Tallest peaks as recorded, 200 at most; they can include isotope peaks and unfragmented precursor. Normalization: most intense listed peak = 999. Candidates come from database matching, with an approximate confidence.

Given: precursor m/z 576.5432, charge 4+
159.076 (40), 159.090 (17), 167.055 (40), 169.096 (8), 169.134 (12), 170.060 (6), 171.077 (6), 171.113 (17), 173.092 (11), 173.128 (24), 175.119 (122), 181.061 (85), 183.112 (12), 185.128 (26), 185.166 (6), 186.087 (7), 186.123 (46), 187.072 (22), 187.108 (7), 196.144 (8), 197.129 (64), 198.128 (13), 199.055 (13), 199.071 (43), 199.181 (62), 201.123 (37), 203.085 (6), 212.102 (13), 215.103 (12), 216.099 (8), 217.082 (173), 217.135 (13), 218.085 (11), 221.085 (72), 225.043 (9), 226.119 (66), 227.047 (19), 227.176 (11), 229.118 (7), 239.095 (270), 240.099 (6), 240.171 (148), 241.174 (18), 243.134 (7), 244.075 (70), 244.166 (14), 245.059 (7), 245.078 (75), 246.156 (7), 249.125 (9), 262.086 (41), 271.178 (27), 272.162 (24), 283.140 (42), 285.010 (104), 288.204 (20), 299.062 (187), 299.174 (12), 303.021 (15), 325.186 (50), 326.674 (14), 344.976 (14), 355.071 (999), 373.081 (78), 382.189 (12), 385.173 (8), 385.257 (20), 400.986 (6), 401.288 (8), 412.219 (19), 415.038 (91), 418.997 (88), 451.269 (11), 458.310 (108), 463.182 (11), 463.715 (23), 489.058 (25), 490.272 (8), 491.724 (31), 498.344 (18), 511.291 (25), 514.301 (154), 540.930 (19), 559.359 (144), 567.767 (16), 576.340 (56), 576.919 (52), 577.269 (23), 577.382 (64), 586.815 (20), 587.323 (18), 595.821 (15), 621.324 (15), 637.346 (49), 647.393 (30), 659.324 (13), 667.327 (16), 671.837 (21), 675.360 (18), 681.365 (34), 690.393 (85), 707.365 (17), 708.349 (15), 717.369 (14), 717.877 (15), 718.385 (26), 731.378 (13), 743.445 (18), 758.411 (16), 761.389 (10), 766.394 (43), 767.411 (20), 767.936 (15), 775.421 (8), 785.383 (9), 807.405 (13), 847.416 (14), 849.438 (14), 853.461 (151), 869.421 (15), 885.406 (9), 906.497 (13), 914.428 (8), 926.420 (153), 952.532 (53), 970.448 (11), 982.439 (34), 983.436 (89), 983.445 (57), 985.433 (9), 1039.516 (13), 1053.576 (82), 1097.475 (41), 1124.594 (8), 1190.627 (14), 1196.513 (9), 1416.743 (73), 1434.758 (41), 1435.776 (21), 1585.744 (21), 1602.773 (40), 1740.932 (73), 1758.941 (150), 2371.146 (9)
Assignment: DEDGKPQVPFHTVYMTGLIR, probability 99%
Modifications: none | Theoretical neutral mass: 2302.1416 Da | Intensity explained: 25% | Bonds covered: 14 of 19 | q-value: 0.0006 | Protein match: Valine--tRNA ligase (valS, A0A6S5K101) | Measured neutral mass: 2302.144 Da
Annotation: y1 = 175.12 | a2 = 217.08 | a2 isotope = 218.09 | b2 = 245.08 | y2-17 = 271.18 | TGL internal = 272.16 | y2 = 288.20 | PQV internal = 325.19 | PFH internal = 382.19 | y3 = 401.29 | y4 = 458.31 | y5 = 559.36 | y10-18(2+) = 586.82 | y10(2+) = 595.82 | y6 = 690.39 | y12(2+) = 717.88 | y13-18(2+) = 758.41 | y13(2+) = 767.41 | y7 = 853.46 | b16-18(2+) = 914.43 | y8 = 952.53 | y9 = 1053.58 | y10 = 1190.63 | y12-18 = 1416.74 | y12 = 1434.76 | y15-18 = 1740.93 | y15 = 1758.94

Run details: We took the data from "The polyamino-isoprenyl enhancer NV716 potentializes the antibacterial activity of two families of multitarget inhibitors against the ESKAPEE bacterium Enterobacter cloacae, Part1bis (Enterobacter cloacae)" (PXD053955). The sample comes from Enterobacter cloacae. Sample conditions: strain: ATCC 23355; material: cell lysate; extract: streptavidin enrichment of click-labelled proteins. Cleavage enzyme: trypsin. Instrument | Q Exactive Plus. Multiply charged fragments may be listed at their singly charged m/z, since the data were charge-deconvoluted.